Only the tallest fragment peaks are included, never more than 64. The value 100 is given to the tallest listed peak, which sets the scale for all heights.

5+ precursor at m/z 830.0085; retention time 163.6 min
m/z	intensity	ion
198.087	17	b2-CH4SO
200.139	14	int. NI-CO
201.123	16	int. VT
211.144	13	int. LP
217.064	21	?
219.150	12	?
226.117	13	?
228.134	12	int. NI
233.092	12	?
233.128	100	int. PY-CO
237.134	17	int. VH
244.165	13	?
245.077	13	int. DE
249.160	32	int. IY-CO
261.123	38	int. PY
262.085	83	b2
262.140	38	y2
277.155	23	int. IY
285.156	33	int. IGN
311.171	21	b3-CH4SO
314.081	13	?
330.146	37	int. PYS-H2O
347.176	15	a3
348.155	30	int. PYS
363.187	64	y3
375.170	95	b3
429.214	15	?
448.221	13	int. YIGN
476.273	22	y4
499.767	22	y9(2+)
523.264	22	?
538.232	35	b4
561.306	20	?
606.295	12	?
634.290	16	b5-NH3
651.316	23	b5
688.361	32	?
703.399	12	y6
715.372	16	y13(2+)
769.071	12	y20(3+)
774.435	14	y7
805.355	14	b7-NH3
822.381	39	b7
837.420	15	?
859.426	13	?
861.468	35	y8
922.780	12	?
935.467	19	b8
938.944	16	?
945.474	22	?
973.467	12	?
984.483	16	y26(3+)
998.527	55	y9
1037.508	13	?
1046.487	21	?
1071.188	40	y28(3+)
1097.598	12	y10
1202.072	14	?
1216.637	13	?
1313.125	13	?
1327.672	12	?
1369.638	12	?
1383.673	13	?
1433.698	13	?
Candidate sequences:
  M[Oxidation]NIYIGNLPYSVTDEDLRDKFSEFGQVHSANIITDK, highly likely, 90%
PTMs: oxidation on M1; Chemical formula: C183H281N47O61S; Calculated monoisotopic mass: 4145.0052 Da; Intensity explained: 74%; Bond coverage: 17 of 35; From protein: RNA-binding protein (CT0132, Q8KG36); Protein positions: 1-36; Neutral mass: 4145.006 Da; Residues the ladder does not order: M1-N2, G6-N7, P9-Y10, S11-D16, L17-E23, F24-Q26, N31-I32, D35-K36

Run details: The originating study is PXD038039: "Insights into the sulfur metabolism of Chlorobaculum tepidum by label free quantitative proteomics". The sample comes from Chlorobaculum tepidum TLS. Recorded for this sample: material: whole cell lysate; time: 20 hours post incubation. Proteins were digested with trypsin. Method used for fragmentation: HCD.